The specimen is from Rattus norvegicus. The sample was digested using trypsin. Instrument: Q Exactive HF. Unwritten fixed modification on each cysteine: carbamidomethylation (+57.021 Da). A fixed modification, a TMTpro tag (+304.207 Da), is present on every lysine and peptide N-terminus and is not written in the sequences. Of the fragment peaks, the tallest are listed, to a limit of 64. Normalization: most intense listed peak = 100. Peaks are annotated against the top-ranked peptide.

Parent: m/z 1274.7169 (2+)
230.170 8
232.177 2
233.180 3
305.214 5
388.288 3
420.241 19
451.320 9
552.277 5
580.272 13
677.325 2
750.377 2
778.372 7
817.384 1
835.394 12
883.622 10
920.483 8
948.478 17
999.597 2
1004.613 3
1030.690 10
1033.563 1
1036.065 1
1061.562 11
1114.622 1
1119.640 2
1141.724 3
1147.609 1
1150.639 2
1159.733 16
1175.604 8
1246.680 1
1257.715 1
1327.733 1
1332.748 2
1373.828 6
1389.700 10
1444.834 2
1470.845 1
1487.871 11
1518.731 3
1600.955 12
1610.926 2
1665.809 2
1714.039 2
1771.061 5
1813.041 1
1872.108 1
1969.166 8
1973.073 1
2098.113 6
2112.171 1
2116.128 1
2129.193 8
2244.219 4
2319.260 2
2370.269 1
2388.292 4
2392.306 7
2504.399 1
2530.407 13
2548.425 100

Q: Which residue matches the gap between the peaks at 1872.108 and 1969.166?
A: It works out to 97.058, which fits proline (P) (residue mass 97.053).

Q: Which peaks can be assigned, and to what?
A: y1+ +K (451.320), y2+ +K (883.622), y3+ +F (1030.690), y4+ +E (1159.733), y6+ +VD (1373.828), y7+ +N (1487.871), y8+ +L (1600.955), y9+ +I (1714.039), y10+ +G (1771.061), y11+ +T (1872.108), y12+ +P (1969.166), y13+ +C (2129.193), b1+ +D (420.241), b2+ +C (580.272), b3+ +P (677.325), b4+ +T (778.372), b5+ +G (835.394), b6+ +I (948.478), b7+ +L (1061.562), b8+ +N (1175.604), b10+ +VD (1389.700), b11+ +E (1518.731), b12+ +F (1665.809), b13+ +K (2098.113), y4-H2O+ (1141.724), y7-NH3+ (1470.845), y13-NH3+ (2112.171), b5-H2O+ (817.384), a2+ (552.277), a4+ (750.377), a6+ (920.483), a7+ (1033.563), a8+ (1147.609), precursor+ (2548.425), cleaved tag (305.214)

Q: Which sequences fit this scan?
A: {"DCPTGILNVDEFKK": "99%"}

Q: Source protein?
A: Neuron-specific calcium-binding protein hippocalcin (Hpca, P84076), residues 37 to 50; number of other genes with the same peptide: 1.

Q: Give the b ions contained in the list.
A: b1, b2, b3, b4, b5, b6, b7, b8, b10, b11, b12 and b13.

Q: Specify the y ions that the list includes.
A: y1, y2, y3, y4, y6, y7, y8, y9, y10, y11, y12 and y13.

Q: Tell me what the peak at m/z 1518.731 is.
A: The ion at m/z 1518.731 is b11+, corresponding to the first 11 residues (DCPTGILNVDE), charge 1+.